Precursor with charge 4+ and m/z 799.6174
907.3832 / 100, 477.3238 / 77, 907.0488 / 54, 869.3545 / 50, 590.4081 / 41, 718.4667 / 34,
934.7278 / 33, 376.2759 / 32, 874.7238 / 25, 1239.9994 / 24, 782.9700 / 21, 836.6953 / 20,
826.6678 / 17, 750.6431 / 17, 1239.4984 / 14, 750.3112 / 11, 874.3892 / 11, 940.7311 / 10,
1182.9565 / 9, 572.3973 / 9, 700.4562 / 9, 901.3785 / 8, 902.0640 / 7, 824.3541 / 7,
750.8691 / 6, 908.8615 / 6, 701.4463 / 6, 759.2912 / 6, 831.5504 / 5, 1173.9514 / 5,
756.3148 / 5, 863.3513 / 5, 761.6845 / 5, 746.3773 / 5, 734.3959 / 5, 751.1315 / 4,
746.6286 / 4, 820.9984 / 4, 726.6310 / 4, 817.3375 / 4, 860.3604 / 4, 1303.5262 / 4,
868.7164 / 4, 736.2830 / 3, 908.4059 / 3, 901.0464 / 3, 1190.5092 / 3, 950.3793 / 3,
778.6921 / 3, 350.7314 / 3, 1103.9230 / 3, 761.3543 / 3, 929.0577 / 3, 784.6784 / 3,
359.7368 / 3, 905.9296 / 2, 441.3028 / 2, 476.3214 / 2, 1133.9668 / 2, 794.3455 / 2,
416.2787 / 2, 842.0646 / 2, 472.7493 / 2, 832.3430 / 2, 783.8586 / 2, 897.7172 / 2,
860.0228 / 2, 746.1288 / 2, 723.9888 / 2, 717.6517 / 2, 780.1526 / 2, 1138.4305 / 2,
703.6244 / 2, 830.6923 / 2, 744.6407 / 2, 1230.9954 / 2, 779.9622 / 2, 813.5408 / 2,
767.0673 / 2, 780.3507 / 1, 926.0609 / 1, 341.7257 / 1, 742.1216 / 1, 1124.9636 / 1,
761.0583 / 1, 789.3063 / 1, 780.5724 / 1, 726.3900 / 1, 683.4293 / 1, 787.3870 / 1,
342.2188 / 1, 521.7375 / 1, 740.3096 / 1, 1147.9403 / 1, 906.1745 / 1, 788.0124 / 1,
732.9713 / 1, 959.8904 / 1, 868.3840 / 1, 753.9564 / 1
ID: (tmt)-NNNRS(ph)FS(ph)NRS(ph)VATC(cam)ESAIQLTK(tmt), 75%
Peak assignments: 350.73 = y4-H2O 2+, 359.74 = y4 2+, 376.28 = y1, 416.28 = y5 2+, 472.75 = b6-H3PO4 2+, 477.32 = y2, 521.74 = b6 2+, 572.40 = y3-H2O, 590.41 = y3, 700.46 = y4-H2O, 701.45 = y4-NH3, 718.47 = y4, 736.28 = b15 3+, 740.31 = b9 2+, 813.54 = y5-H2O, 824.35 = b11-H3PO4 2+, 826.67 = b18 3+, 831.55 = y5, 869.35 = b19 3+, 907.05 = b20 3+, 907.38 = b20 3+ M+1, 908.86 = b12 2+, 940.73 = b21 3+, 950.38 = b13-H2O 2+, 1103.92 = b15 2+, 1133.97 = b17-H3PO4 2+, 1138.43 = b16-H2O 2+, 1173.95 = b17-H2O 2+, 1182.96 = b17 2+, 1190.51 = b18-H3PO4 2+, 1231.00 = b18-NH3 2+, 1239.50 = b18 2+, 1240.00 = b18 2+ M+1, 1303.53 = b19 2+

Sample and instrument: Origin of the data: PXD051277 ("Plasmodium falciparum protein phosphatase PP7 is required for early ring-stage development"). In terms of species, the sample is from Plasmodium falciparum 3D7. Experimental condition: strain: 3D7 DiCre PP7-HA:loxP; material: schizonts (saponin-lysed parasite pellet); medium: RPMI 1640 with Albumax II in human erythrocytes; extract: SMOAC phosphopeptide enrichment, basic reversed-phase fractionation; tmt channels: vehicle (DMSO) vs rapamycin-induced PP7 disruption, 5 each; fraction: fraction 4. enzyme=trypsin. Recorded with CID fragmentation (instrument: Orbitrap Eclipse).